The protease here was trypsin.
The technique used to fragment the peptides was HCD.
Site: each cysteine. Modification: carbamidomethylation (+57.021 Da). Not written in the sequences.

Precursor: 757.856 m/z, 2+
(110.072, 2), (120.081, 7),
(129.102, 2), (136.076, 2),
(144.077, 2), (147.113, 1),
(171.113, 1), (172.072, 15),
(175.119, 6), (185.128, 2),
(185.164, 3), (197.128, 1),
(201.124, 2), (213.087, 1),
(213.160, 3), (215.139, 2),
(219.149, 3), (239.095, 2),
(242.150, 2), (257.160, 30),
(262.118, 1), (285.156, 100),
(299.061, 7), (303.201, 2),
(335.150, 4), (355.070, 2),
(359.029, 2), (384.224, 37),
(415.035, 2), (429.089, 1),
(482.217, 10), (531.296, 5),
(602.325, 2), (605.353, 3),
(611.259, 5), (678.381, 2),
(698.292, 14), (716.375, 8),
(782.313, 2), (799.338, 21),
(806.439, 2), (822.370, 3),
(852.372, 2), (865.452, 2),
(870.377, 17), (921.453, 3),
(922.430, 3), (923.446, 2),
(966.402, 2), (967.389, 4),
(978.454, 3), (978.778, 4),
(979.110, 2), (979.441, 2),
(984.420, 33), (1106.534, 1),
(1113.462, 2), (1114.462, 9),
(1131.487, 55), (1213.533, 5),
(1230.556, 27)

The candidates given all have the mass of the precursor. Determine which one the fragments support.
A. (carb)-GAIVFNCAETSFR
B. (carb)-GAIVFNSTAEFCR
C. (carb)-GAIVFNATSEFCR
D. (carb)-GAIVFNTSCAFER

The answer is (carb)-GAIVFNATSEFCR, option C.

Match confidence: secure
Identified fragments:
y1: 175.119
y2: 335.150
y3: 482.217
y4: 611.259
y5: 698.292
y6: 799.338
y7: 870.377
y8: 984.420
y9: 1131.487
y10: 1230.556
b2: 172.072
b3: 285.156
b4: 384.224
b5: 531.296
b7: 716.375
y6-NH3: 782.313
y7-H2O: 852.372
y8-H2O: 966.402
y8-NH3: 967.389
y9-NH3: 1114.462
y10-NH3: 1213.533
a2: 144.077
a3: 257.160
internal AI: 185.128
internal IV-CO: 185.164
internal IV: 213.160
internal FN: 262.118
imm. F: 120.081